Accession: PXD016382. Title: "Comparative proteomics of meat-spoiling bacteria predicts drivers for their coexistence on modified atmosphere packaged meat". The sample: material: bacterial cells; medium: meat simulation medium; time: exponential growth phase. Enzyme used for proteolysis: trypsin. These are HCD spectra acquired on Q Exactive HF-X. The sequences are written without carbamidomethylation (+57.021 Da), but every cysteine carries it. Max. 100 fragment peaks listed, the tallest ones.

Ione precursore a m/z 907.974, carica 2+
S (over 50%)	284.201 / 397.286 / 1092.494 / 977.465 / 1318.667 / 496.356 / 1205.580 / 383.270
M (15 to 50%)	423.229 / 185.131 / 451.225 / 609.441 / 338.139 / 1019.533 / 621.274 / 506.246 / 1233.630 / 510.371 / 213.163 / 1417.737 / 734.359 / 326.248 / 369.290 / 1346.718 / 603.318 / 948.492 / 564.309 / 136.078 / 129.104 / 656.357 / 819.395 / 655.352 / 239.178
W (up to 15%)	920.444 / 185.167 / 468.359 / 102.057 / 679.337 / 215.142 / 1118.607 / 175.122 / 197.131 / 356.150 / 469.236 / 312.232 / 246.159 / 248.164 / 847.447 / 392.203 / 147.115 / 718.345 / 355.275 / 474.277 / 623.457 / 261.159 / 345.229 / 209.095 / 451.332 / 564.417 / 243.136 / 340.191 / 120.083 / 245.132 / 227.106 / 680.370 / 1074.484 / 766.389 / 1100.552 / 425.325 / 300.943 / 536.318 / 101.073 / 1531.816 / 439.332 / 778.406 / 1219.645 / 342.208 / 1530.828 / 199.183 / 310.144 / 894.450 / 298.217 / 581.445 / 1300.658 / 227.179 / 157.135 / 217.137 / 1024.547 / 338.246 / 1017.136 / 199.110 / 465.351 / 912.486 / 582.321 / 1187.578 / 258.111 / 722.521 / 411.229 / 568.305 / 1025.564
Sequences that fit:
1. EPEIIDVATLLN(+0.98)NMGGK	0.98
Monoisotopic mass: 1813.9132 Da
Backbone bonds with an ion: 14 of 16
From protein: UDP-N-acetylglucosamine 1-carboxyvinyltransferase (murA, A0AAW8RAK4)
Protein positions: 190-206
Species: Carnobacterium divergens
Observed mass: 1813.933 Da
Ion assignments:
| m/z | ion |
|---|---|
| 102.057 | a1 |
| 129.104 | y1-H2O |
| 147.115 | y1 |
| 199.110 | a2 |
| 209.095 | b2-H2O |
| 227.106 | b2 |
| 261.159 | y3 |
| 338.139 | b3-H2O |
| 340.191 | internal-PEI |
| 342.208 | internal-IID |
| 356.150 | b3 |
| 392.203 | y4 |
| 451.225 | b4-H2O |
| 469.236 | b4 |
| 506.246 | y5 |
| 564.309 | b5-H2O |
| 568.305 | internal-PEIID |
| 582.321 | b5 |
| 621.274 | y6 |
| 679.337 | b6-H2O |
| 734.359 | y7 |
| 778.406 | b7-H2O |
| 847.447 | y8 |
| 948.492 | y9 |
| 1019.533 | y10 |
| 1118.607 | y11 |
| 1233.630 | y12 |
| 1346.718 | y13 |